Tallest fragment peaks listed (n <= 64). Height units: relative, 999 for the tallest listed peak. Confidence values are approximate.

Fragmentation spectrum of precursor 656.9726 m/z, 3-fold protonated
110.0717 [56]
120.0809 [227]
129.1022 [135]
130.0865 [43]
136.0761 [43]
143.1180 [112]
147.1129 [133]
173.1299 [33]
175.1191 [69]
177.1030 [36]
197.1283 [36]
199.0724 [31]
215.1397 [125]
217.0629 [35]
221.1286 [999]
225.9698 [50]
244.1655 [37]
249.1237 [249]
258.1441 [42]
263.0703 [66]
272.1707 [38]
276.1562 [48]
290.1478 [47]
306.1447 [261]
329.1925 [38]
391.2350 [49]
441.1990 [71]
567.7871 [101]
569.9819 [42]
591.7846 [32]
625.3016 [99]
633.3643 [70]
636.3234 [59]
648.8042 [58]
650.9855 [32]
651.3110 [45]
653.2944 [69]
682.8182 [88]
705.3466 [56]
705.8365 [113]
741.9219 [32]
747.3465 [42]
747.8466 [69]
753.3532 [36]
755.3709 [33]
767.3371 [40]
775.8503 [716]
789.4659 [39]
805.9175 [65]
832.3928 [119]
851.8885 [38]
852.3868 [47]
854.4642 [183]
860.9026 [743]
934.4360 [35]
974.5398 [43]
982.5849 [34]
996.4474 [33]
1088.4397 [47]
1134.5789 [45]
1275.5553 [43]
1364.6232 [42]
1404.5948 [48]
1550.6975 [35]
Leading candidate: TFGIGEDDC[Carbamidomethyl]GQRPLFEK (99%)
Calculated monoisotopic mass: 1967.9047 Da | Mass error: -4.4 ppm | Measured neutral mass: 1967.896 Da | Order taken from the database: G10-Q11, P13-F15
Peak annotations:
| m/z | ion |
|---|---|
| 120.0809 | immonium F |
| 129.1022 | y1-H2O |
| 130.0865 | y1-NH3 |
| 147.1129 | y1 |
| 221.1286 | a2 |
| 249.1237 | b2 |
| 258.1441 | y2-H2O |
| 276.1562 | y2 |
| 306.1447 | b3 |
| 567.7871 | y9^2 |
| 625.3016 | y10^2 |
| 633.3643 | y5 |
| 651.3110 | p-NH3^3 |
| 682.8182 | y11^2 |
| 747.3465 | y12^2 |
| 747.8466 | y12^2 13C |
| 767.3371 | y13-NH3^2 |
| 775.8503 | y13^2 |
| 789.4659 | y6 |
| 832.3928 | y14^2 |
| 851.8885 | y15-H2O^2 |
| 852.3868 | y15-NH3^2 |
| 860.9026 | y15^2 |
| 934.4360 | y16^2 |
| 974.5398 | y8 |
| 1134.5789 | y9 |
| 1364.6232 | y11 |
| 1550.6975 | y13 |

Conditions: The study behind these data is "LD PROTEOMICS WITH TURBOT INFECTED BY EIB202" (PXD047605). This one is from Scophthalmus maximus. The sample: material: liver lipid droplets; time: 48 hours post-injection; treatment: PBS injection (control). Digested with trypsin. The instrument was Q Exactive HF, and the fragmentation method was HCD.